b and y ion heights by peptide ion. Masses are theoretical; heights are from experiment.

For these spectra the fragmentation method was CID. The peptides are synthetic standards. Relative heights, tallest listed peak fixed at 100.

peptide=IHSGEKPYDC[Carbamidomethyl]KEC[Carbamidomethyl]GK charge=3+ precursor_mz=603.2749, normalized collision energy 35
204.134|1 (y2); 247.107|1 (y4++); 251.150|21 (b2); 311.155|1 (y5++); 338.182|3 (b3)
364.165|3 (y3); 375.201|1 (b7++); 391.170|9 (y6++); 395.204|1 (b4); 448.684|1 (y7++)
456.732|1 (b8++); 493.208|1 (y4); 514.246|2 (b9++); 524.246|1 (b5); 530.215|1 (y8++)
578.742|5 (y9++); 594.261|4 (b10++); 621.302|1 (y5); 642.789|5 (y10++); 652.341|1 (b6)
658.309|1 (b11++); 707.310|1 (y11++); 722.830|2 (b12++); 735.821|17 (y12++); 749.394|1 (b7)
779.337|100 (y13++); 781.333|7 (y6); 802.845|1 (b13++); 831.356|2 (b14++); 847.867|1 (y14++)
896.360|2 (y7); 912.457|1 (b8); 1027.484|3 (b9); 1059.423|1 (y8); 1156.476|3 (y9)
1284.571|1 (y10); 1413.614|1 (y11)

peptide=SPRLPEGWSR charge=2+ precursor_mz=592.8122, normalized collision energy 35
175.119|5 (y1); 185.092|2 (b2); 262.151|3 (y2); 276.169|3 (b5++); 340.690|1 (b6++)
341.193|19 (b3); 366.177|2 (y6++); 369.201|1 (b7++); 422.719|1 (y7++); 448.230|6 (y3)
454.277|14 (b4); 462.240|4 (b8++); 500.770|44 (y8++); 505.252|100 (y4); 549.296|15 (y9++)
551.330|6 (b5); 634.294|5 (y5); 680.373|82 (b6); 731.347|88 (y6); 737.394|11 (b7)
844.431|58 (y7); 923.473|24 (b8); 1000.532|1 (y8); 1010.505|19 (b9); 1097.585|1 (y9)

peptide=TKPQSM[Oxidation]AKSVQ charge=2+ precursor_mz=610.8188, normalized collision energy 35
230.150|10 (b2); 246.145|1 (y2); 327.203|1 (b3); 333.177|1 (y3); 345.168|1 (b6++)
383.692|1 (y7++); 444.734|2 (b8++); 447.721|1 (y8++); 455.261|1 (b4); 461.272|3 (y4)
488.250|2 (b9++); 496.247|100 (y9++); 532.309|2 (y5); 537.784|20 (b10++); 542.293|1 (b5)
560.295|3 (y10++); 679.344|1 (y6); 689.329|1 (b6); 760.366|1 (b7); 766.376|6 (y7)
888.461|5 (b8); 894.435|1 (y8); 975.493|2 (b9); 991.488|50 (y9); 1074.561|8 (b10)
1119.583|1 (y10)

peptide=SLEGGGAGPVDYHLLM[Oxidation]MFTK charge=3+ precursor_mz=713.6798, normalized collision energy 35
198.118|1 (y3++); 201.123|1 (b2); 248.160|1 (y2); 330.166|5 (b3); 387.187|3 (b4)
395.229|1 (y3); 444.209|2 (b5); 450.240|1 (y7++); 501.230|3 (b6); 518.770|1 (y8++)
526.269|2 (y4); 572.267|7 (b7); 600.301|12 (y9++); 620.783|2 (b13++); 629.289|4 (b8)
657.815|7 (y10++); 673.305|3 (y5); 677.325|3 (b14++); 707.349|1 (y11++); 726.342|2 (b9)
755.875|13 (y12++); 784.386|55 (y13++); 786.389|3 (y6); 807.385|1 (b16++); 819.905|17 (y14++)
825.410|1 (b10); 848.415|20 (y15++); 872.905|2 (b17++); 876.926|25 (y16++); 905.437|90 (y17++)
940.437|4 (b11); 946.440|1 (b18++); 969.958|100 (y18++); 1026.500|1 (y19++); 1036.532|1 (y8)
1103.500|1 (b12); 1199.595|1 (y9); 1240.559|1 (b13); 1314.622|1 (y10); 1567.765|1 (y13)

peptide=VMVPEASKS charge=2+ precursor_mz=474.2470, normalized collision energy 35
231.116|51 (b2); 234.145|2 (y2); 309.658|2 (y6++); 321.177|1 (y3); 330.185|39 (b3)
359.193|9 (y7++); 392.214|1 (y4); 421.726|6 (b8++); 424.713|1 (y8++); 427.237|1 (b4)
521.257|1 (y5); 556.280|1 (b5); 618.309|100 (y6); 627.317|2 (b6); 714.349|4 (b7)
717.378|53 (y7); 842.444|3 (b8); 848.418|2 (y8)

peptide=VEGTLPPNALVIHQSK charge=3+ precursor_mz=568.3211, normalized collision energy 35
229.118|8 (b2); 234.145|1 (y2); 250.135|1 (y4++); 286.140|1 (b3); 306.677|1 (y5++)
356.211|1 (y6++); 362.203|1 (y3); 387.187|1 (b4); 412.753|1 (y7++); 448.272|1 (y8++)
499.262|1 (y4); 500.271|4 (b5); 505.293|1 (y9++); 553.819|2 (y10++); 597.324|1 (b6)
602.346|24 (y11++); 612.346|1 (y5); 658.888|12 (y12++); 671.380|1 (b13++); 694.377|1 (b7)
709.412|3 (y13++); 711.415|1 (y6); 737.922|100 (y14++); 778.925|1 (b15++); 802.444|6 (y15++)
808.420|1 (b8); 824.499|2 (y7); 879.457|1 (b9); 895.536|1 (y8); 992.541|1 (b10)
1091.609|1 (b11); 1106.632|1 (y10); 1203.684|1 (y11); 1204.694|1 (b12)

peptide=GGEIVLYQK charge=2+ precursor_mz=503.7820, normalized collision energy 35
147.113|3 (y1); 244.093|18 (b3); 275.171|12 (y2); 276.163|3 (y4++); 357.177|44 (b4)
438.235|100 (y3); 456.245|58 (b5); 475.271|14 (y8++); 551.319|84 (y4); 569.329|76 (b6)
650.387|84 (y5); 732.393|20 (b7); 763.471|27 (y6); 860.451|25 (b8); 892.514|1 (y7)